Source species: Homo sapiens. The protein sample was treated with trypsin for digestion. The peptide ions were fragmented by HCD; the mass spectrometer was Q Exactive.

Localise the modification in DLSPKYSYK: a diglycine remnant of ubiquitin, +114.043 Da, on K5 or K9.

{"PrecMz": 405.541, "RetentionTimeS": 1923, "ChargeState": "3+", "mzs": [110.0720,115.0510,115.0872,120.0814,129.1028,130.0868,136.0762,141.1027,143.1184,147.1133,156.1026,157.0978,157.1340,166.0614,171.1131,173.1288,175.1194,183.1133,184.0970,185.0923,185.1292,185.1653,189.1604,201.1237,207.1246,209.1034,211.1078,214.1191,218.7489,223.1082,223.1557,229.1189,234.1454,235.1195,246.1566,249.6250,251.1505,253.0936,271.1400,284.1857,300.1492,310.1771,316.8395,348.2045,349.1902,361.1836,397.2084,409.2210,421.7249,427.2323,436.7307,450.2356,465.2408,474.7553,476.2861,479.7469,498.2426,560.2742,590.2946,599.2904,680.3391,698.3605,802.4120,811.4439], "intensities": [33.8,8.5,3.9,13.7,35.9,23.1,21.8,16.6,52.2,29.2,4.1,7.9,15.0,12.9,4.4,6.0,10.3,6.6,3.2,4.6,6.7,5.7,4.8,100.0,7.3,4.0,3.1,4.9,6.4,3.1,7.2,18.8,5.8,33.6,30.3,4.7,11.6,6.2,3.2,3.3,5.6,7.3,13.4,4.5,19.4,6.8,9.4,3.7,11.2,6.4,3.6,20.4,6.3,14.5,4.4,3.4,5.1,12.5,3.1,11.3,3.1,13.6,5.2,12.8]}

The modification sits at K5, so the peptide is DLSPK[GG]YSYK. Judged by y1 at 147.1133, y3 at 397.2084 and y4 at 560.2742, the fit is to K5 and not to K9.

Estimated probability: 0.99
Fragment ions: 201.1237 -> a2, 129.1028 -> y1-H2O, 147.1133 -> y1, 130.0868 -> y1-NH3, 136.0762 -> Imm-Y, 450.2356 -> y6++, 229.1189 -> b2, 560.2742 -> y4, 397.2084 -> y3, 310.1771 -> y2, 427.2323 -> int. SPK[GG], 802.4120 -> y5, 409.2210 -> int. SPK[GG]-H2O, 211.1078 -> b2-H2O, 590.2946 -> int. SPK[GG]Y
Apparently also in the isolation window: GIPHLVTHDAR (3+, m/z 405.89): 171.1131 -> b2, 175.1194 -> y1, 246.1566 -> y2, 361.1836 -> y3, 498.2426 -> y4, 599.2904 -> y5, 698.3605 -> y6, 811.4439 -> y7